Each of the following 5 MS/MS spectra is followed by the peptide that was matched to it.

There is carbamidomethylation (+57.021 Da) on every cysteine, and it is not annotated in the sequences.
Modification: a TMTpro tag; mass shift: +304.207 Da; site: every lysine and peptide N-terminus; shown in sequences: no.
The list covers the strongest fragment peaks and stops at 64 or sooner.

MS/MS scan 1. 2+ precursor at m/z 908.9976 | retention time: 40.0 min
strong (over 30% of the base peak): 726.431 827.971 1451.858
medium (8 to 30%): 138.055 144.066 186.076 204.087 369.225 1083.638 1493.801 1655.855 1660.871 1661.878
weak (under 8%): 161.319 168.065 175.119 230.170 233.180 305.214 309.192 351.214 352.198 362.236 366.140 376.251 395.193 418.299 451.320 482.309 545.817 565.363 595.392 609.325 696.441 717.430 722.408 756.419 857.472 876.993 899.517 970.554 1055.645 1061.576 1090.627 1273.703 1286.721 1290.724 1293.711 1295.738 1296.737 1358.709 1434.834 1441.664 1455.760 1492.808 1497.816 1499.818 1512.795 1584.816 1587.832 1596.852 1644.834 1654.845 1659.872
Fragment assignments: 175.119 = y1+, 369.225 = y3+, 482.309 = y4+, 595.392 = y5+, 696.441 = y6+, 1090.627 = y10+, 545.817 = y10++, 362.236 = b1+, 756.419 = b5+, 857.472 = b6+, 970.554 = b7+, 1083.638 = b8+, 351.214 = y3-H2O+, 352.198 = y3-NH3+, 1055.645 = a8+, 138.055 = HexNAc fragment oxonium, 144.066 = HexNAc fragment oxonium, 168.065 = HexNAc-2H2O oxonium, 186.076 = HexNAc-H2O oxonium, 204.087 = HexNAc oxonium, 366.140 = HexHexNAc oxonium, 726.431 = Y0++, 827.971 = Y1++, 1451.858 = Y0+, 395.193 = internal PPAE, 609.325 = internal PPAETL, 305.214 = tag ion
Top candidate: GPPAET[Glycan:O-HexNAc1Hex1]LLPPR, high
Backbone bonds with an ion: 6 of 10
Organism: Mus musculus
Residues the ladder does not order: P2-E5

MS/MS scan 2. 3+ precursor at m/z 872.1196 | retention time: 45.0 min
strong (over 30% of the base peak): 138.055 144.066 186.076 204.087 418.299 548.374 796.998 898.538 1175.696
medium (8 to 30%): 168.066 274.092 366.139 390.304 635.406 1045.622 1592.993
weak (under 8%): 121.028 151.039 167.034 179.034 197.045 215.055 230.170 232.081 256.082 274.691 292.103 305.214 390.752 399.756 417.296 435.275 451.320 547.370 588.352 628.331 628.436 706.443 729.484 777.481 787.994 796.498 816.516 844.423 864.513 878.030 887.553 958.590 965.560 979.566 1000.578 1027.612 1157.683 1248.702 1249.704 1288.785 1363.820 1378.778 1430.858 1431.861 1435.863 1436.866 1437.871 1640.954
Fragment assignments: 451.320 = y1+, 548.374 = y2+, 274.691 = y2++, 635.406 = y3+, 706.443 = y4+, 777.481 = y5+, 864.513 = y6+, 965.560 = y7+, 1175.696 = y9+, 588.352 = y9++, 418.299 = b1+, 628.436 = b3+, 729.484 = b4+, 816.516 = b5+, 887.553 = b6+, 958.590 = b7+, 1045.622 = b8+, 1157.683 = y9-H2O+, 1027.612 = b8-H2O+, 390.304 = a1+, 138.055 = HexNAc fragment oxonium, 144.066 = HexNAc fragment oxonium, 168.066 = HexNAc-2H2O oxonium, 186.076 = HexNAc-H2O oxonium, 204.087 = HexNAc oxonium, 274.092 = NeuAc-H2O oxonium, 292.103 = NeuAc oxonium, 366.139 = HexHexNAc oxonium, 796.998 = Y0++, 898.538 = Y1++, 1592.993 = Y0+, 305.214 = tag ion
Top candidate: IPLTSAASPK and O-linked sugar of composition HexNAc2Hex2NeuAc1 (+1021.360 Da), position not fixed by the fragments, high

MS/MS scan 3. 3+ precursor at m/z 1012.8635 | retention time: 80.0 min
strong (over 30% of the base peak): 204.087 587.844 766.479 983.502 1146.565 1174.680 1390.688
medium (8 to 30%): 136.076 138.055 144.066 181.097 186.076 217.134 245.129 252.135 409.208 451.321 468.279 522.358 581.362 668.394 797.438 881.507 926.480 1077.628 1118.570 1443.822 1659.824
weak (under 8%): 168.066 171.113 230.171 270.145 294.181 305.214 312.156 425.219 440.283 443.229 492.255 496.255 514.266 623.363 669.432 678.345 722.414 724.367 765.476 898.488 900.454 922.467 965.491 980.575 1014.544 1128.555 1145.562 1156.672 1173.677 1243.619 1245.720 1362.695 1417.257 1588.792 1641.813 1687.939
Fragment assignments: 451.321 = y1+, 522.358 = y2+, 669.432 = y3+, 766.479 = y4+, 881.507 = y5+, 980.575 = y6+, 1077.628 = y7+, 1174.680 = y8+, 587.844 = y8++, 1245.720 = y9+, 623.363 = y9++, 1443.822 = y11+, 722.414 = y11++, 1687.939 = y13+, 468.279 = b1+, 581.362 = b2+, 668.394 = b3+, 797.438 = b4+, 926.480 = b5+, 983.502 = b6+, 1146.565 = b7+, 1243.619 = b8+, 1390.688 = b9+, 1588.792 = b11+, 1659.824 = b12+, 1156.672 = y8-H2O+, 1118.570 = y18-NH3++, 965.491 = b6-H2O+, 1128.555 = b7-H2O+, 1641.813 = b12-H2O+, 440.283 = a1+, 898.488 = a5+, 1362.695 = a9+, 138.055 = HexNAc fragment oxonium, 144.066 = HexNAc fragment oxonium, 168.066 = HexNAc-2H2O oxonium, 186.076 = HexNAc-H2O oxonium, 204.087 = HexNAc oxonium, 1417.257 = Y0++, 217.134 = internal PF-CO, 245.129 = internal PF, 252.135 = internal PTA-H2O, 270.145 = internal PTA, 294.181 = internal PPV, 312.156 = internal PVD, 409.208 = internal PPVD, 443.229 = internal PFPT, 514.266 = internal PFPTA, 136.076 = Imm-Y, 305.214 = tag ion
Top candidate: YLSEEGYPFPTAPPVDPFAK + O-linked sugar of composition HexNAc1 (+203.079 Da) (site open), high

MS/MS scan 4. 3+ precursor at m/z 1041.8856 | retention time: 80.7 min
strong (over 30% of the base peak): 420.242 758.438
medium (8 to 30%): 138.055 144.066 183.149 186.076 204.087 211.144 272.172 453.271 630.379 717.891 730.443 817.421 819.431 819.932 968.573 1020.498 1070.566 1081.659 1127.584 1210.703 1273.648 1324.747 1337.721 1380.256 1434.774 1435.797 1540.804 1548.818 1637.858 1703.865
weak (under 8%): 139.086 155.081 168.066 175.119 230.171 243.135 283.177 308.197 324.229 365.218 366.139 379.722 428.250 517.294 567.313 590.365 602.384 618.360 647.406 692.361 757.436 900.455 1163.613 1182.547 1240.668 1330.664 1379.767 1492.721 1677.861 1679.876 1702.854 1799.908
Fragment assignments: 175.119 = y1+, 272.172 = y2+, 817.421 = y7+, 1070.566 = y10+, 1127.584 = y11+, 1240.668 = y12+, 1337.721 = y13+, 1434.774 = y14+, 717.891 = y14++, 1548.818 = y15+, 1677.861 = y16+, 420.242 = b1+, 517.294 = b2+, 630.379 = b3+, 758.438 = b4+, 968.573 = b6+, 1081.659 = b7+, 1210.703 = b8+, 1324.747 = b9+, 602.384 = a3+, 730.443 = a4+, 138.055 = HexNAc fragment oxonium, 144.066 = HexNAc fragment oxonium, 168.066 = HexNAc-2H2O oxonium, 186.076 = HexNAc-H2O oxonium, 204.087 = HexNAc oxonium, 366.139 = HexHexNAc oxonium, 1379.767 = Y0++, 155.081 = internal GP, 183.149 = internal PL-CO, 211.144 = internal PL, 243.135 = internal LE, 308.197 = internal PPL, 324.229 = internal PLL, 365.218 = internal PPLG, 453.271 = internal PLLE, 567.313 = internal PLLEN, 1380.256 = Y0++ M+1
Top candidate: DPLQPLLENPPLGPGVPT[Glycan:O-HexNAc1Hex1]AFEPR, high
Backbone bonds with an ion: 15 of 22
Organism: Mus musculus
Residues the ladder does not order: P5-L6, P14-V16, P17-E21

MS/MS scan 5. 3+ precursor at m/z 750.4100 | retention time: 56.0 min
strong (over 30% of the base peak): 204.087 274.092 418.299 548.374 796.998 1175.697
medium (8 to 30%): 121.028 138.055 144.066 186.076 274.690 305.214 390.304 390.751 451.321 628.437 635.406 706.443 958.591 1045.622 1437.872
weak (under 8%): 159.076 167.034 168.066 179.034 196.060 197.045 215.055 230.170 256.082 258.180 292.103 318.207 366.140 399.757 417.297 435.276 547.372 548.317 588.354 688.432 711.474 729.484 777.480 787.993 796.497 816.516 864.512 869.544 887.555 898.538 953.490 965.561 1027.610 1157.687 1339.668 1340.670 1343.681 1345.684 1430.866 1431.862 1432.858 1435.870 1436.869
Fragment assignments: 451.321 = y1+, 548.374 = y2+, 274.690 = y2++, 635.406 = y3+, 318.207 = y3++, 706.443 = y4+, 777.480 = y5+, 864.512 = y6+, 965.561 = y7+, 1175.697 = y9+, 588.354 = y9++, 418.299 = b1+, 628.437 = b3+, 729.484 = b4+, 816.516 = b5+, 887.555 = b6+, 958.591 = b7+, 1045.622 = b8+, 688.432 = y4-H2O+, 1157.687 = y9-H2O+, 711.474 = b4-H2O+, 869.544 = b6-H2O+, 1027.610 = b8-H2O+, 390.304 = a1+, 138.055 = HexNAc fragment oxonium, 144.066 = HexNAc fragment oxonium, 168.066 = HexNAc-2H2O oxonium, 186.076 = HexNAc-H2O oxonium, 204.087 = HexNAc oxonium, 274.092 = NeuAc-H2O oxonium, 292.103 = NeuAc oxonium, 366.140 = HexHexNAc oxonium, 796.998 = Y0++, 898.538 = Y1++, 159.076 = internal SA, 305.214 = tag ion
Top candidate: IPLTSAASPK + O-linked sugar of composition HexNAc1Hex1NeuAc1 (+656.228 Da) (site open), high

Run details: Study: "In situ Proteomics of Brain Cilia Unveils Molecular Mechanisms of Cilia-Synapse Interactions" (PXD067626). In terms of species, the sample is from Mus musculus. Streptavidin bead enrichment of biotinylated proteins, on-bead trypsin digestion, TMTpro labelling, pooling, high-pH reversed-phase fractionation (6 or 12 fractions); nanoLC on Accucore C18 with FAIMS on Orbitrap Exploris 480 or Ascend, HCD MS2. Proteolysis was carried out with trypsin. Fragment ions were generated by HCD.